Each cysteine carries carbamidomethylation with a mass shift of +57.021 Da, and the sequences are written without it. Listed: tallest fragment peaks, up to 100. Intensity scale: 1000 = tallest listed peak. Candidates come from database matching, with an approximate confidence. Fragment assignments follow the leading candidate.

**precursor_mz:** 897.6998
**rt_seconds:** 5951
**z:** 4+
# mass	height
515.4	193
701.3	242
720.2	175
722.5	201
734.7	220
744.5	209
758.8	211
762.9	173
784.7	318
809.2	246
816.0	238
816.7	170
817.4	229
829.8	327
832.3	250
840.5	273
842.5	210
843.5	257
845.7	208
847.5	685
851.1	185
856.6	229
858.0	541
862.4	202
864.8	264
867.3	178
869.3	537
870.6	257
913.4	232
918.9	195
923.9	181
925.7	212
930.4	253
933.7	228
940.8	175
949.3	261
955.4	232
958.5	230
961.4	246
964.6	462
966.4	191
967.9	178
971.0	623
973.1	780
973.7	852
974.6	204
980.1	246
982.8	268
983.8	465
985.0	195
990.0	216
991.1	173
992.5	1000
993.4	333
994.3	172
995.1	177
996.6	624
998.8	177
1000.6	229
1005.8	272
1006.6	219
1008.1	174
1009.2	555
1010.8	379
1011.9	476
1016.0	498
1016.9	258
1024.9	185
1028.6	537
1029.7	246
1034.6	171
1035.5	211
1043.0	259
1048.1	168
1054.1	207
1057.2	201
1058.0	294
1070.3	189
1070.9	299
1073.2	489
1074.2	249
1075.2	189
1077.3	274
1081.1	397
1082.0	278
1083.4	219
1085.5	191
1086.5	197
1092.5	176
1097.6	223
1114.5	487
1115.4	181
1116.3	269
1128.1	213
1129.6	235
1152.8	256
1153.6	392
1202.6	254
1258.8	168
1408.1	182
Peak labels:
- 1028.6: y9
- 1202.6: y11 +SS
- 1016.0: y27³⁺
- 1000.6: b10
- 1029.7: y9 isotope
Peptide matches: {"DSPDKVSSSPEEEGWICKIKLSSPDELKSLLN": "confident"}
Calculated mass: 3586.7713 Da | Mass error: -0.3 ppm | Intensity explained: 6% | Source protein: Putative glycine cleavage system H protein, mitochondrial (gcv3, Q9HDV9) | Protein positions: 123-154 | Neutral mass: 3586.770 Da | Order not shown by the fragments: D1-K5, V6-P10, E11-L21, P24-N32

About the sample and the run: This one is from Schizosaccharomyces pombe OY26. Sample details: strain: oy26; material: whole cell lysate; extract: in-gel digest with AspN. The sample was digested using Asp-N. Measured on LTQ Orbitrap Elite (CID). Low-resolution MS/MS; allow 0.5 m/z on fragment masses.